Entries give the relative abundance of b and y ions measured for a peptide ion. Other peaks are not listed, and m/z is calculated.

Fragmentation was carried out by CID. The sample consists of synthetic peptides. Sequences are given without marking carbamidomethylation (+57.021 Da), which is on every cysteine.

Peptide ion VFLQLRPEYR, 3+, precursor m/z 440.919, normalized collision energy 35
(537.806,100.00) y8^2+;
(611.341,22.00) y9^2+;
(481.264,12.00) y7^2+;
(247.144,11.00) b2;
(417.235,6.00) y6^2+;
(564.278,6.00) y4;
(379.240,5.00) b6^2+;
(360.228,3.00) b3;
(338.182,2.00) y2

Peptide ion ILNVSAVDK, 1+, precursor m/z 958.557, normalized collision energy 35
(519.277,100.00) y5;
(697.424,95.56) b7;
(732.389,76.66) y7;
(598.356,67.77) b6;
(812.451,43.33) b8;
(432.245,38.89) y4;
(440.287,37.77) b4;
(618.346,36.67) y6;
(341.218,27.78) b3;
(361.208,17.77) y3;
(845.473,14.44) y8;
(527.319,10.00) b5

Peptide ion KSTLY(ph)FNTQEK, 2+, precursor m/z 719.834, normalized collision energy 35
(1310.566,100.00) y10;
(1009.403,81.98) y7;
(1223.534,75.98) y9;
(1292.556,56.98) b10;
(766.373,54.98) y6;
(1122.487,50.98) y8;
(1163.513,27.00) b9;
(619.305,20.00) y5;
(505.262,17.00) y4;
(646.782,17.00) b10^2+;
(673.296,17.00) b5;
(934.407,16.00) b7;
(655.787,15.00) y10^2+;
(561.747,11.00) y8^2+;
(612.271,11.00) y9^2+;
(820.364,11.00) b6;
(1035.455,11.00) b8;
(276.155,10.00) y2;
(430.266,8.00) b4;
(216.134,7.00) b2;
(404.214,5.00) y3;
(518.231,4.00) b8^2+;
(317.182,3.00) b3;
(582.260,2.00) b9^2+;
(310.156,1.00) y5^2+;
(467.707,1.00) b7^2+

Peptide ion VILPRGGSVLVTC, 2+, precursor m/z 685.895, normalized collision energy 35
(1091.693,100.00) b11;
(280.096,46.00) y2;
(992.625,37.99) b10;
(1045.546,35.01) y10;
(579.819,34.01) y11^2+;
(879.541,29.00) b9;
(1192.741,25.00) b12;
(523.277,21.00) y10^2+;
(596.874,16.00) b12^2+;
(379.165,10.00) y3;
(492.249,10.00) y4;
(1158.630,9.00) y11;
(546.350,8.00) b11^2+;
(326.244,5.00) b3;
(496.816,5.00) b10^2+;
(213.160,4.00) b2;
(780.473,4.00) b8;
(440.274,3.00) b9^2+;
(474.750,3.00) y9^2+;
(693.441,2.00) b7;
(591.317,1.00) y5;
(636.419,1.00) b6;
(792.392,1.00) y8

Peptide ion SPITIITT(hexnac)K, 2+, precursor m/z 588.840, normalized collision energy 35
(665.372,100.00) y4;
(552.288,60.99) y3;
(512.308,54.98) b5;
(625.392,45.00) b6;
(879.503,29.00) y6;
(451.240,21.00) y2;
(778.456,17.00) y5;
(298.176,14.00) b3;
(726.440,14.00) b7;
(399.224,11.00) b4;
(992.587,6.00) y7;
(496.797,3.00) y7^2+;
(545.324,2.00) y8^2+

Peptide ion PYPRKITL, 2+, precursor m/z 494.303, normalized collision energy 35
(727.482,100.00) y6;
(233.150,56.01) y2;
(428.756,25.00) b7^2+;
(261.123,22.00) b2;
(364.245,14.00) y6^2+;
(755.456,13.00) b6;
(445.777,10.00) y7^2+;
(378.232,6.00) b6^2+;
(642.372,4.00) b5;
(890.546,3.00) y7;
(630.430,2.00) y5;
(856.504,2.00) b7;
(346.234,1.00) y3;
(358.176,1.00) b3;
(474.329,1.00) y4

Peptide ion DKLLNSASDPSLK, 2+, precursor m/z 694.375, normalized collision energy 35
(636.862,100.00) y12^2+;
(444.282,43.43) y4;
(944.468,42.11) b9;
(621.322,25.00) b12^2+;
(671.372,19.74) b6;
(918.453,14.48) y9;
(1128.553,14.48) b11;
(1241.637,13.16) b12;
(572.814,11.84) y11^2+;
(804.410,10.53) y8;
(1031.537,10.53) y10;
(829.441,9.21) b8;
(260.197,7.89) y2;
(559.309,7.89) y5;
(472.738,6.58) b9^2+;
(564.780,6.58) b11^2+;
(646.341,6.58) y6;
(742.409,6.58) b7;
(1144.621,6.58) y11;
(244.129,5.26) b2;
(415.224,5.26) b8^2+;
(521.264,5.26) b10^2+;
(584.340,5.26) b5;
(357.213,3.95) b3;
(470.297,3.95) b4;
(717.378,3.95) y7;
(347.229,2.63) y3;
(359.193,2.63) y7^2+;
(371.708,2.63) b7^2+;
(459.730,2.63) y9^2+;
(516.272,2.63) y10^2+;
(1041.521,2.63) b10;
(402.709,1.32) y8^2+

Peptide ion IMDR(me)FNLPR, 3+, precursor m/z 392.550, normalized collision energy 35
(466.259,100.00) y7^2+;
(531.779,77.98) y8^2+;
(245.132,6.00) b2;
(272.172,4.00) y2;
(408.746,2.00) y6^2+;
(385.256,1.00) y3;
(452.739,1.00) b7^2+

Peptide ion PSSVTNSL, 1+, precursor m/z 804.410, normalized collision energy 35
(586.283,100.00) b6;
(673.315,90.14) b7;
(620.325,73.24) y6;
(472.240,68.99) b5;
(371.193,57.76) b4;
(533.293,50.68) y5;
(434.225,40.84) y4;
(272.124,8.45) b3;
(333.177,8.45) y3;
(707.357,7.04) y7

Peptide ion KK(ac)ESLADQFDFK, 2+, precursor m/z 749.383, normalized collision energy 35
(1204.584,100.00) b10;
(814.430,66.99) b7;
(294.181,58.01) y2;
(684.335,52.98) y5;
(1199.558,49.00) y10;
(1070.515,46.00) y9;
(685.335,42.99) y11^2+;
(870.399,39.99) y7;
(1369.663,37.99) y11;
(799.362,27.00) y6;
(699.404,20.00) b6;
(628.366,16.00) b5;
(1351.653,16.00) b11;
(299.208,13.00) b2;
(556.277,13.00) y4;
(983.483,13.00) y8;
(1089.557,13.00) b9;
(409.208,12.00) y3;
(942.489,11.00) b8;
(428.250,9.00) b3;
(676.330,4.00) b11^2+;
(515.282,3.00) b4;
(600.283,2.00) y10^2+;
(602.796,2.00) b10^2+;
(407.719,1.00) b7^2+;
(545.282,1.00) b9^2+

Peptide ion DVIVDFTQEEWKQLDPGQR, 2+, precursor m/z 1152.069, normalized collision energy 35
(457.252,100.00) y4;
(1846.886,79.98) b15;
(1127.596,11.00) y9;
(813.421,10.00) y7;
(941.516,8.00) y8;
(1094.555,7.00) y18^2+;
(1256.638,7.00) y10;
(881.431,6.00) y14^2+;
(1385.681,6.00) y11;
(1731.859,6.00) b14;
(1362.621,5.00) b11;
(1614.787,5.00) y13;
(1045.021,4.00) y17^2+;
(1047.499,4.00) b9;
(1176.542,4.00) b10;
(1618.775,4.00) b13;
(572.279,3.00) y5;
(938.945,3.00) y15^2+;
(988.479,3.00) y16^2+;
(1513.739,3.00) y12;
(1876.882,3.00) y15;
(685.363,2.00) y6;
(790.398,2.00) b7;
(1761.855,2.00) y14;
(689.350,1.00) b6;
(918.457,1.00) b8

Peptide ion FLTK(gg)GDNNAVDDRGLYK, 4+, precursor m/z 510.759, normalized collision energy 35
(593.959,100.00) y15^3+;
(483.256,24.00) y8^2+;
(376.208,22.00) y6^2+;
(518.775,9.00) y9^2+;
(718.842,9.00) y13^2+;
(261.160,7.00) b2;
(560.276,7.00) y14^3+;
(587.796,6.00) b10^2+;
(631.974,6.00) b16^3+;
(575.796,5.00) y10^2+;
(632.818,5.00) y11^2+;
(645.310,5.00) b11^2+;
(433.722,3.00) y7^2+;
(479.564,3.00) y13^3+;
(636.383,3.00) y5;
(362.207,2.00) b3;
(422.214,2.00) y11^3+;
(520.918,2.00) b13^3+;
(538.262,2.00) b9^2+;
(318.695,1.00) y5^2+

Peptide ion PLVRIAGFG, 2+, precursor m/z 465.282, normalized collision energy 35
(719.420,100.00) y7;
(427.766,73.39) b8^2+;
(650.435,48.93) b6;
(707.456,37.23) b7;
(620.352,28.74) y6;
(211.144,27.66) b2;
(325.721,26.59) b6^2+;
(832.504,19.15) y8;
(223.108,15.95) y2;
(579.398,15.95) b5;
(351.166,14.89) y4;
(354.232,13.83) b7^2+;
(280.129,11.70) y3;
(416.756,11.70) y8^2+;
(310.213,7.45) b3;
(360.214,6.38) y7^2+;
(233.660,3.19) b4^2+;
(290.202,3.19) b5^2+;
(310.679,3.19) y6^2+;
(854.525,1.06) b8